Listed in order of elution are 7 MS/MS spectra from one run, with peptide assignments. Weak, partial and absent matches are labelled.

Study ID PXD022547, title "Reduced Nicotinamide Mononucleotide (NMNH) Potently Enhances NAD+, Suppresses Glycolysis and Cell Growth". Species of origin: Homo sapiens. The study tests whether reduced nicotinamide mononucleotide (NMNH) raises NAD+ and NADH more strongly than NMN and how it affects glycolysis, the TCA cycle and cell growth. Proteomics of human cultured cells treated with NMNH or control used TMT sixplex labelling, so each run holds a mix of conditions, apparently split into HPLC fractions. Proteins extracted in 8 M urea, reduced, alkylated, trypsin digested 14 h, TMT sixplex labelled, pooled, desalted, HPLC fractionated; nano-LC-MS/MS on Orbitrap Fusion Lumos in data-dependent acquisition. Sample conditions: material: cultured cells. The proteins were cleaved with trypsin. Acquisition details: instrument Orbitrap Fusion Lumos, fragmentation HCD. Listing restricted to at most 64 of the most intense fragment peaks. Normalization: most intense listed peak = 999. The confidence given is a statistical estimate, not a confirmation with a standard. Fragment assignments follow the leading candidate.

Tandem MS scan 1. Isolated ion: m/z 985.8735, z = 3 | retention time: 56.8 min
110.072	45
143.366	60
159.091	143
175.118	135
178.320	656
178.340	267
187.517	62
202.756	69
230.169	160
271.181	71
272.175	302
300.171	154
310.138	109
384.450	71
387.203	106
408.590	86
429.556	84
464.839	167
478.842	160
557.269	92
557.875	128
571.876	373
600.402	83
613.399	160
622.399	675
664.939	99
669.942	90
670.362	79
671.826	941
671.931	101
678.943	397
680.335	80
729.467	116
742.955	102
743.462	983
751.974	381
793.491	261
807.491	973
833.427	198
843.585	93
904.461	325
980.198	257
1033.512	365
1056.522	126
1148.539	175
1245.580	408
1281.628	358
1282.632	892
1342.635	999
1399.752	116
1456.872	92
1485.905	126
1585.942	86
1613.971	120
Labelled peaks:
175.118 y1 +R
833.427 y8
904.461 y9 +A
1033.512 y10 +E
1148.539 y11 +D
1245.580 y12 +P
1342.635 y13 +P
671.826 y13^2
843.585 b3 +[TMT6plex]-KK[TMT6plex]Q
478.842 b4^2 +I
571.876 b5^2 +W
622.399 b6^2 +T
678.943 b7^2 +L
1485.905 b8 +E
743.462 b8^2
1613.971 b9 +Q
807.491 b9^2
271.181 y2-NH3
613.399 b6-H2O^2
669.942 b7-H2O^2
980.198 precursor-NH3^3
272.175 internal-IW-CO
300.171 internal-IW
310.138 internal-PPD
159.091 imm W
230.169 intact tag
Proposed sequence: [TMT6plex]-KK[TMT6plex]QIWTLEQPPDEAGSAAVC[Carbamidomethyl]LR (moderate, 75%); K[TMT6plex]K[TMT6plex]QIWTLEQPPDEAGSAAVC[Carbamidomethyl]LR (very weak, 20%)

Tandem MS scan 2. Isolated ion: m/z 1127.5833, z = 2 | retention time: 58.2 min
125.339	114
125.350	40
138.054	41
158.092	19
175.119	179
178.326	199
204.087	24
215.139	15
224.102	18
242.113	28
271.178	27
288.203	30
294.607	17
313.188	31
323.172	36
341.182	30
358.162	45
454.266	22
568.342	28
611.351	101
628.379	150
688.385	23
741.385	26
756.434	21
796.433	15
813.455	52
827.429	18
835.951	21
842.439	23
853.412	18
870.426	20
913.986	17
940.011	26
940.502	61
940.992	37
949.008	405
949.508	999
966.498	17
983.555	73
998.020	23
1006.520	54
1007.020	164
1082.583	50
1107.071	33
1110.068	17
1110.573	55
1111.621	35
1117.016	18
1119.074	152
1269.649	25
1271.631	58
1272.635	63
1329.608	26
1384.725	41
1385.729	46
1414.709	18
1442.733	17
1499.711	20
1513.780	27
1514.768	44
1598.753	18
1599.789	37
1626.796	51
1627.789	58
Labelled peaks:
175.119 y1 +R
288.203 y2 +L
628.379 y6
756.434 y7 +Q
813.455 y8 +G
983.555 y10 +GL
1111.621 y11 +Q
1271.631 y12 +C[Carbamidomethyl]
1384.725 y13 +L
1513.780 y14 +E
949.008 y18^2
1006.520 y19^2 +D
358.162 b3 +LED
741.385 b7
870.426 b8 +E
1626.796 b15
158.092 y1-NH3
271.178 y2-NH3
611.351 y6-NH3
796.433 y8-NH3
940.011 y18-H2O^2
940.502 y18-NH3^2
998.020 y19-NH3^2
853.412 b8-NH3
966.498 b9-NH3
215.139 a2
842.439 a8
1119.074 precursor-NH3^2
224.102 internal-PGS-H2O
242.113 internal-PGS
341.182 internal-PGSV
454.266 internal-PGSVL
1272.635 y12 isotope
1385.729 y13 isotope
1627.789 b15 isotope
Proposed sequence: LEDAGVRELC[Carbamidomethyl]QGLGQPGSVLR (very strong, 99%)

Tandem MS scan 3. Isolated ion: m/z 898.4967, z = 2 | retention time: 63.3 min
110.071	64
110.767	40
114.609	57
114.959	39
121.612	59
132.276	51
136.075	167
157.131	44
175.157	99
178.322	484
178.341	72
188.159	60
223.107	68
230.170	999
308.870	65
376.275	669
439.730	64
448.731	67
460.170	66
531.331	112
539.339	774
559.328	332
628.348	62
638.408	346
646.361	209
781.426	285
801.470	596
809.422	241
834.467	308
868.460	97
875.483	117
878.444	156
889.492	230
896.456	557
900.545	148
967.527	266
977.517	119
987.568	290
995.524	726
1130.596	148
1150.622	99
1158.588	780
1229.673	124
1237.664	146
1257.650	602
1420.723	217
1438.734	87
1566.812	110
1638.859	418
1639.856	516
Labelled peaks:
376.275 y1 +K[TMT6plex]
539.339 y2 +Y
638.408 y3 +V
801.470 y4 +Y
900.545 y5 +V
987.568 y6 +S
1237.664 y8 +SY
559.328 b2 +[TMT6plex]-K[Lactyl]E
646.361 b3 +S
809.422 b4 +Y
896.456 b5 +S
448.731 b5^2
995.524 b6 +V
1158.588 b7 +Y
1257.650 b8 +V
1420.723 b9 +Y
628.348 b3-H2O
878.444 b5-H2O
439.730 b5-H2O^2
977.517 b6-H2O
531.331 a2
781.426 a4
868.460 a5
967.527 a6
1130.596 a7
889.492 precursor-H2O^2
136.075 imm Y
230.170 intact tag
Proposed sequence: [TMT6plex]-K[Lactyl]ESYSVYVYK[TMT6plex] (moderate, 75%)

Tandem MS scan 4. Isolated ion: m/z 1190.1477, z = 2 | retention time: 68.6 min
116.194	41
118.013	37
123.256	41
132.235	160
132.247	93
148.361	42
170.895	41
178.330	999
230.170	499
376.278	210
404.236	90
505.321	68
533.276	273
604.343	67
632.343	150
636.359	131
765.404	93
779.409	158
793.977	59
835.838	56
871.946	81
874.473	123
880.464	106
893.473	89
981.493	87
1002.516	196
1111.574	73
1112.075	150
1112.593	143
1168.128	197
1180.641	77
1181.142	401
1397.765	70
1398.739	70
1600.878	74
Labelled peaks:
376.278 y1 +K[TMT6plex]
505.321 y2 +E
636.359 y3 +M
765.404 y4 +E
893.473 y5 +Q
1397.765 y7 +FK[TMT6plex]
404.236 b2 +[TMT6plex]-SS
533.276 b3 +E
632.343 b4 +V
779.409 b5 +F
880.464 b6 +T
981.493 b7 +T
1180.641 precursor-H2O^2
1181.142 precursor-NH3^2
230.170 intact tag
Proposed sequence: [TMT6plex]-SSEVFTTFK[TMT6plex]QEMEK[TMT6plex] with an M+1 precursor (very strong, 99%)

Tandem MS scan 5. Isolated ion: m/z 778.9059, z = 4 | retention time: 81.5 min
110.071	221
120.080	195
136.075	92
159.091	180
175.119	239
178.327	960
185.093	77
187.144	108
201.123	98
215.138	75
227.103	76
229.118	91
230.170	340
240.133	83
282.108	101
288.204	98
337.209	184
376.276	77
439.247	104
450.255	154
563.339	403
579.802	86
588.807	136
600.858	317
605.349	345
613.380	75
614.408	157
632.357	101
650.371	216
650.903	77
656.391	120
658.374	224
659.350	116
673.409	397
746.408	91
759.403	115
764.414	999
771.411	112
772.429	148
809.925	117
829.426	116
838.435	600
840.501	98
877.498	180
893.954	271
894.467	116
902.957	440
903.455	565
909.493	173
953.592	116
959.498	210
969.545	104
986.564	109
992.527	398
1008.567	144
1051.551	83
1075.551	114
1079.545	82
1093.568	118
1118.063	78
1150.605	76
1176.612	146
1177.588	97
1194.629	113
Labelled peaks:
175.119 y1 +R
673.409 y6
337.209 y6^2
986.564 y9 +VVD
600.858 y11^2 +LT
658.374 y12^2 +D
439.247 y12^3
759.403 y14^2 +SD
809.925 y15^2 +T
838.435 y16^2 +G
902.957 y17^2 +E
959.498 y18^2 +I
1118.063 y21^2 +DTT
450.255 b2 +[TMT6plex]-YG
563.339 b3 +I
650.371 b4 +S
764.414 b5 +N
877.498 b6 +I
992.527 b7 +D
1093.568 b8 +T
1194.629 b9 +T
656.391 y6-NH3
771.411 y7-NH3
969.545 y9-NH3
829.426 y16-H2O^2
893.954 y17-H2O^2
1051.551 y20-H2O^2
632.357 b4-H2O
746.408 b5-H2O
1075.551 b8-H2O
1176.612 b9-H2O
1177.588 b9-NH3
187.144 internal-TI-CO
201.123 internal-IS
215.138 internal-TI
229.118 internal-ID
136.075 imm Y
230.170 intact tag
903.455 y17^2 isotope
Proposed sequence: [TMT6plex]-YGISNIDTTIEGTSDDLTVVDAASLRR with an M+1 precursor (very strong, 99%)

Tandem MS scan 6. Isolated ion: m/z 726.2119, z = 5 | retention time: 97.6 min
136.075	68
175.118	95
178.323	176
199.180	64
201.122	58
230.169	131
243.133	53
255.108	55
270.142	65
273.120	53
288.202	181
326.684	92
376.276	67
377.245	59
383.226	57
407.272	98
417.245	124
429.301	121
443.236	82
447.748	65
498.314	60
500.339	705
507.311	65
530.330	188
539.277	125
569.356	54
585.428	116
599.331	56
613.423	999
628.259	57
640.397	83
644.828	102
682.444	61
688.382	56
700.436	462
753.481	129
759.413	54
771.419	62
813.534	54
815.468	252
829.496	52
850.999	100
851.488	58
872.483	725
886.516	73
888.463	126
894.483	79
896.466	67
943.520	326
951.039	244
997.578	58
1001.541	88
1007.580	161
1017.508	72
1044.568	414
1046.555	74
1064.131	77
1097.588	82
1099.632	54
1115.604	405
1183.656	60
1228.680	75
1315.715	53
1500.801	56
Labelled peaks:
175.118 y1 +R
288.202 y2 +L
417.245 y3 +E
530.330 y4 +I
700.436 y6 +GL
815.468 y7 +D
872.483 y8 +G
943.520 y9 +A
1044.568 y10 +T
1115.604 y11 +A
1228.680 y12 +L
1315.715 y13 +S
1500.801 y15 +AN
429.301 b2 +K[TMT6plex]A
500.339 b3 +A
613.423 b4 +I
813.534 b6 +IS
407.272 b6^2
507.311 b8^2 +AE
850.999 b13^2
886.516 b14^2 +A
951.039 b15^2 +E
1007.580 b16^2 +L
1064.131 b17^2 +I
1099.632 b18^2 +A
1097.588 y11-H2O
498.314 b8-H2O^2
585.428 a4
201.122 internal-IS
243.133 internal-EL
255.108 internal-ANS-H2O
273.120 internal-ANS
230.169 intact tag
Proposed sequence: K[TMT6plex]AAIISAEGDSK[TMT6plex]AAELIANSLATAGDGLIELR (strong, 85%); [TMT6plex]-KAAIISAEGDSK[TMT6plex]AAELIANSLATAGDGLIELR (very weak, 15%)

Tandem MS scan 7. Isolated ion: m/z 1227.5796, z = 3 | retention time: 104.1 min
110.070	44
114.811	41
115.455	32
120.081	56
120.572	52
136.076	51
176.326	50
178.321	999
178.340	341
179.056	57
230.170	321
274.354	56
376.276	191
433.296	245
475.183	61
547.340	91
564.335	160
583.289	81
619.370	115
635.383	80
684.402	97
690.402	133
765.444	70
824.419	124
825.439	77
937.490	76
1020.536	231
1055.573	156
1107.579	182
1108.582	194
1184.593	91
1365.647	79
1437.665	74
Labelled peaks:
376.276 y1 +K[TMT6plex]
433.296 y2 +G
564.335 y3 +M
824.419 y5 +EM
1020.536 y7 +PV
1107.579 y8 +S
547.340 b3 +[TMT6plex]-VFA
937.490 b6 +WGM[Oxidation]
120.081 imm F
136.076 imm Y
230.170 intact tag
1108.582 y8 isotope
Proposed sequence: [TMT6plex]-VFAWGM[Oxidation]GTNYQLGTGQDEDAWSPVEMMGK[TMT6plex] with an M+1 precursor (strong, 85%)